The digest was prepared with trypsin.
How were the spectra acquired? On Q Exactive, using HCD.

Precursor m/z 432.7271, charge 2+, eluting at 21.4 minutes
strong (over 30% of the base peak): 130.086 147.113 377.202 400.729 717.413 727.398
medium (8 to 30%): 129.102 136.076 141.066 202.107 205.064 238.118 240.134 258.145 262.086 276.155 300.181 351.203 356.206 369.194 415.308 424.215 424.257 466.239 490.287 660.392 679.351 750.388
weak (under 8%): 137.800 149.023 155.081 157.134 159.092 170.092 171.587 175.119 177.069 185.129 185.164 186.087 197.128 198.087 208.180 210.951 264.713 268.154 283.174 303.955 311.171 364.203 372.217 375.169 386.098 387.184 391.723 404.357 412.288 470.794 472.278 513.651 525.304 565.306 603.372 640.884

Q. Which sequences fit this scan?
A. M(+15.99)GGLLTEK
Confidence in the match: 99%

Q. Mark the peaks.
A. 147.113 -> y(1), 276.155 -> y(2), 377.202 -> y(3), 490.287 -> y(4), 603.372 -> y(5), 660.392 -> y(6), 717.413 -> y(7), 205.064 -> b(2), 262.086 -> b(3), 375.169 -> b(4), 129.102 -> y(1)-H2O, 130.086 -> y(1)-NH3, 258.145 -> y(2)-H2O, 472.278 -> y(4)-H2O, 141.066 -> b(2)-CH4SO, 198.087 -> b(3)-CH4SO, 311.171 -> b(4)-CH4SO, 424.257 -> b(5)-CH4SO, 525.304 -> b(6)-CH4SO, 177.069 -> a(2), 400.729 -> precursor-CH4SO²⁺, 424.215 -> precursor-NH3²⁺
Further peaks fit a co-eluting peptide: IANVYAGR [z=2] - 175.119 -> y(1), 185.129 -> b(2), 466.239 -> y(4), 565.306 -> y(5), 679.351 -> y(6), 750.388 -> y(7)